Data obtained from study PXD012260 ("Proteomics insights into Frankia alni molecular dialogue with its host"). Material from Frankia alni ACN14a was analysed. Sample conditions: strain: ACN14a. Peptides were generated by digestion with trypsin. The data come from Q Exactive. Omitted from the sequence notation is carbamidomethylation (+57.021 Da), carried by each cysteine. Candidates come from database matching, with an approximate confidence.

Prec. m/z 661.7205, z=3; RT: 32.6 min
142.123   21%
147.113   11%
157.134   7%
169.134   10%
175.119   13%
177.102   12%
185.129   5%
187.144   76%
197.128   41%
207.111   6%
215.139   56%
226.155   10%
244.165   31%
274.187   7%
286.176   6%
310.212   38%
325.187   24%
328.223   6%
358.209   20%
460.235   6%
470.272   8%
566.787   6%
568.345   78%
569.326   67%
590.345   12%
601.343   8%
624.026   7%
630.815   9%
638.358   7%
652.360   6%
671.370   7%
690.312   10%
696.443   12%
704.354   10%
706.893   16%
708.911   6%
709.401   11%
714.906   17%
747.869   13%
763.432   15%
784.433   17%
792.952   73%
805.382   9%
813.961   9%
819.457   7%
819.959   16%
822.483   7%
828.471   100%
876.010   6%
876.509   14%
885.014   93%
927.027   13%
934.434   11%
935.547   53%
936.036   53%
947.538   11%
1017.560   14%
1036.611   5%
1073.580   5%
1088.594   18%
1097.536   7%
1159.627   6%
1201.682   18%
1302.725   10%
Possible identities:
1. ITLAGVLRPDNHKPINPK	99%
Calculated monoisotopic mass: 1982.1425 Da | Source protein: ABC transporter ATP-binding protein (FRAAL1581, Q0RQD9) | Residues: 777-794 | Observed mass: 1982.140 Da | Order taken from the database: G5-V6, L7-R8, P9-D10, N11-H12, P14-I15
Annotation: y1 147.113, internal-LA-CO 157.134, internal-LA 185.129, a2 187.144, b2-H2O 197.128, b2 215.139, y2-H2O 226.155, y2 244.165, internal-TLA 286.176, b3-H2O 310.212, internal-PIN 325.187, b3 328.223, y3 358.209, y5 568.345, y16³⁺ 590.345, y17³⁺ 624.026, y6 696.443, y12²⁺ 714.906, y14-NH3²⁺ 784.433, y14²⁺ 792.952, y15-H2O²⁺ 819.457, y15-NH3²⁺ 819.959, y15²⁺ 828.471, y16-H2O²⁺ 876.010, y16²⁺ 885.014, y17-NH3²⁺ 927.027, y8 947.538, b10 1036.611, y10 1159.627